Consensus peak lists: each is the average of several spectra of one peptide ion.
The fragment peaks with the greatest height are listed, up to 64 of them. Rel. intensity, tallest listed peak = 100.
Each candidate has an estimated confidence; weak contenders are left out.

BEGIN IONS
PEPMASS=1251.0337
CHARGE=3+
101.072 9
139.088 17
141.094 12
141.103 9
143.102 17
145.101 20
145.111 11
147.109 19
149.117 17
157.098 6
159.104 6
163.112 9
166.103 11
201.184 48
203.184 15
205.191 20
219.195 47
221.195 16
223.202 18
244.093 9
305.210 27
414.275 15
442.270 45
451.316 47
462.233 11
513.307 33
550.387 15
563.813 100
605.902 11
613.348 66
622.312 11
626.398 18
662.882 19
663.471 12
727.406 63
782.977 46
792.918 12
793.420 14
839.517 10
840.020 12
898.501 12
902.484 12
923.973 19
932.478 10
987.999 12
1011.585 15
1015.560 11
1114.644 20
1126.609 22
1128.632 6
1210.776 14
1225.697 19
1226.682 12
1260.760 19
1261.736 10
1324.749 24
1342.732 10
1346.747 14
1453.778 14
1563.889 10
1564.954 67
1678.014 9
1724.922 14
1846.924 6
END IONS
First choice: [+304.2054]-HALGSQIDVVEMFDQVIPAADK[+304.2054]DIVK[+304.2054]
Estimated confidence: 0.99
PTMs: an iTRAQ 8-plex tag on the N-terminus, an iTRAQ 8-plex tag on K22 and an iTRAQ 8-plex tag on K26
Calculated mass: 3750.0794 Da
Share of listed intensity explained: 65%
Order taken from the database: G4-Q6, F13-D14, P18-D21, K22-D23
Fragment matches:
101.072 Imm-Q
244.093 int DQ
305.210 cleaved tag
414.275 a1
442.270 b1
451.316 y1
513.307 b2
550.387 y2
563.813 b8²⁺
605.902 y5²⁺
613.348 b9²⁺
626.398 b3
662.882 b10²⁺
663.471 y3
727.406 b11²⁺
782.977 y9²⁺
792.918 b12²⁺
793.420 b12²⁺ 13C
839.517 y10²⁺
840.020 y10²⁺ 13C
898.501 b6
902.484 int PAADK[+304.2054]D
923.973 b14²⁺
987.999 b15²⁺
1011.585 b7
1126.609 b8
1210.776 y5
1225.697 b9
1226.682 b9 13C
1324.749 b10
1453.778 b11
1564.954 y9
1678.014 y10
1846.924 b14

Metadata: The sample was sourced from Escherichia coli. Which fragmentation method? HCD.